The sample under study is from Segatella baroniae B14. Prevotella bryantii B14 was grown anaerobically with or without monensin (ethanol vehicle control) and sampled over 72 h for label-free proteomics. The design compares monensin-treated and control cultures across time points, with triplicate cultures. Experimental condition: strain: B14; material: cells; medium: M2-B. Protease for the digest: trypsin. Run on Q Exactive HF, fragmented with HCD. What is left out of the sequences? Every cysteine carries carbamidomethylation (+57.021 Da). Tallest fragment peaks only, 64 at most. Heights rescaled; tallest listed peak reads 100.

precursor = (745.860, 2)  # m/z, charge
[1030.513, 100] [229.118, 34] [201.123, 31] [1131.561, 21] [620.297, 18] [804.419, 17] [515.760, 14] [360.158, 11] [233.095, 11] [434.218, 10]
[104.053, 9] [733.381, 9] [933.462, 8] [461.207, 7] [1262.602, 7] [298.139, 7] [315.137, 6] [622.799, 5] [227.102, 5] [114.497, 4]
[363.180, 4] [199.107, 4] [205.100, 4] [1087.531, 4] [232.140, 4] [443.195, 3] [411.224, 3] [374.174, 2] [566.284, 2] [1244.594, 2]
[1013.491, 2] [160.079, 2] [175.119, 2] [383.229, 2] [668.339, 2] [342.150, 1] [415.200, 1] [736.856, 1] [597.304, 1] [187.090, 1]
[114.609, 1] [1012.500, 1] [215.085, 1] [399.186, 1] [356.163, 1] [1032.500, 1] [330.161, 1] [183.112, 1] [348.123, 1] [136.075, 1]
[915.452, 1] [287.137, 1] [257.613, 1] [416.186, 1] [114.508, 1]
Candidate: DLMTPEALWAMGR (99%)
Monoisotopic mass: 1489.7058 Da
Backbone bonds with an ion: 11 of 12
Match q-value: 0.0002
Organism: Segatella baroniae
Precursor neutral mass: 1489.705 Da
Fragment assignments:
[1030.513, 100][y9] [229.118, 34][b2] [201.123, 31][a2] [1131.561, 21][y10] [620.297, 18][y5] [804.419, 17][y7] [515.760, 14][y9(2+)] [360.158, 11][b3] [233.095, 11][int MT] [434.218, 10][y4]
[104.053, 9][immonium M] [733.381, 9][y6] [933.462, 8][y8] [461.207, 7][b4] [1262.602, 7][y11] [298.139, 7][int PEA] [315.137, 6][unassigned] [622.799, 5][y11-18(2+)] [227.102, 5][int PE] [114.497, 4][unassigned]
[363.180, 4][y3] [199.107, 4][int TP] [205.100, 4][int MT-28] [1087.531, 4][unassigned] [232.140, 4][y2] [443.195, 3][b4-18] [411.224, 3][int PEAL] [374.174, 2][unassigned] [566.284, 2][y10(2+)] [1244.594, 2][y11-18]
[1013.491, 2][y9-17] [160.079, 2][unassigned] [175.119, 2][y1] [383.229, 2][unassigned] [668.339, 2][int PEALWA] [342.150, 1][b3-18] [415.200, 1][unassigned] [736.856, 1][precursor-18(2+)] [597.304, 1][int PEALW] [187.090, 1][unassigned]
[114.609, 1][unassigned] [1012.500, 1][y9-18] [215.085, 1][int MT-18] [399.186, 1][int TPEA] [356.163, 1][unassigned] [1032.500, 1][unassigned] [330.161, 1][unassigned] [183.112, 1][unassigned] [348.123, 1][unassigned] [136.075, 1][unassigned]
[915.452, 1][y8-18] [287.137, 1][unassigned] [257.613, 1][unassigned] [416.186, 1][unassigned] [114.508, 1][unassigned]